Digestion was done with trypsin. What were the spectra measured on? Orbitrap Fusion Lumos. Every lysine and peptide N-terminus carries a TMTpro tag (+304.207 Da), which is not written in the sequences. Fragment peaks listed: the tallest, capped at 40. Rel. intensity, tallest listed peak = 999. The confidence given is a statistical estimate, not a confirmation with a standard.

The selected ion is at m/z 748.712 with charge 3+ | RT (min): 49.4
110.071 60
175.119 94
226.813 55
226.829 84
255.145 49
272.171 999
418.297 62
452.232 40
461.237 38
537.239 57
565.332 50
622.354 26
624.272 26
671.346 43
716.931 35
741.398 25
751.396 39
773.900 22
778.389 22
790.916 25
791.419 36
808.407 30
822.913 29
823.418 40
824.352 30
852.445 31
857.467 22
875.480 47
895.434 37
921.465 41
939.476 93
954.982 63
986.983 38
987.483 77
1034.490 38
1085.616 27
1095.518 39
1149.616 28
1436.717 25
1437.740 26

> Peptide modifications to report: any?
Yes - oxidation on M2.

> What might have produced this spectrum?
LM(+15.99)GETSPIAESHAVNDPR
Est. probability: 99%

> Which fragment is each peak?
110.071 (immonium H); 175.119 (y1+); 255.145 (y2-NH3+); 272.171 (y2+); 418.297 (b1+); 565.332 (b2+); 622.354 (b3+); 671.346 (y6+); 751.396 (b4+); 778.389 (b12-H2O++); 808.407 (y7+); 822.913 (b13++); 823.418 (b13++ isotope); 852.445 (b5+); 875.480 (b6-CH4SO+); 895.434 (y8+); 921.465 (b6-H2O+); 939.476 (b6+); 986.983 (b16++); 987.483 (b16++ isotope); 1085.616 (b8-CH4SO+); 1095.518 (y10+); 1149.616 (b8+); 1436.717 (b11+)

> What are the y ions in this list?
y1, y2, y6, y7, y8 and y10.